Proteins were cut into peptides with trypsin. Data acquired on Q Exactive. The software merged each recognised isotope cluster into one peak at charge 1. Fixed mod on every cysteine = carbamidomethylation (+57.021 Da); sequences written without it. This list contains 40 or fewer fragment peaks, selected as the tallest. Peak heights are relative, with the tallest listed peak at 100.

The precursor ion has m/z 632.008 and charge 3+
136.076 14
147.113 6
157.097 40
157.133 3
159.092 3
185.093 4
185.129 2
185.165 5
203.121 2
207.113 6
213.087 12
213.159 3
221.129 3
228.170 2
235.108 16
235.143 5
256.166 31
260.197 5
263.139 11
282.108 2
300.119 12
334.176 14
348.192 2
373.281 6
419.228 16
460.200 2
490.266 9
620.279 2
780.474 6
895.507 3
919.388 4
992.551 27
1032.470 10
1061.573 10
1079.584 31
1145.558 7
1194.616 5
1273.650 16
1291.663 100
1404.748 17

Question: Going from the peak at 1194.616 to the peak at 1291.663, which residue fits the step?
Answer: The difference is 97.047, which corresponds to proline (P), residue mass 97.053.

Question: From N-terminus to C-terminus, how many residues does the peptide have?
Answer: Length: 17 residues.

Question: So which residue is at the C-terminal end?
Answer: Lysine (K)

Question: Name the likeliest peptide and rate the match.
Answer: [Carbamyl]-IVYALPDSPDGNHVLLK
Confidence: fairly high, 90%

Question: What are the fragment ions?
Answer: 136.076 (immonium Y), 147.113 (y1), 157.097 (b1), 157.133 (AL-CO internal), 185.093 (SP internal), 185.129 (AL internal), 185.165 (VL-CO internal), 207.113 (YA-CO internal), 213.087 (PD internal), 213.159 (VL internal), 228.170 (a2), 235.108 (YA internal), 235.143 (VY-CO internal), 256.166 (b2), 260.197 (y2), 263.139 (VY internal), 282.108 (PDS-H2O internal), 300.119 (PDS internal), 334.176 (VYA internal), 348.192 (YAL internal), 373.281 (y3), 419.228 (b3), 490.266 (b4), 620.279 (PDGNHV internal), 780.474 (y7), 895.507 (y8), 992.551 (y9), 1061.573 (y10-H2O), 1079.584 (y10), 1194.616 (y11), 1273.650 (y12-H2O), 1291.663 (y12), 1404.748 (y13)

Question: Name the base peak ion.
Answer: Peak at m/z 1291.663, assigned y12: the last 12 residues (PDSPDGNHVLLK), charge 1+.

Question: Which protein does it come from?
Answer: PurE domain-containing protein (NEMVEDRAFT_v1g142804, A7T273), residues 14 to 30.

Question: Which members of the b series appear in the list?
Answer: b1, b2, b3 and b4.

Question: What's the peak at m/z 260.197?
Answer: That peak, m/z 260.197, is y2: the last 2 residues (LK), charge 1+.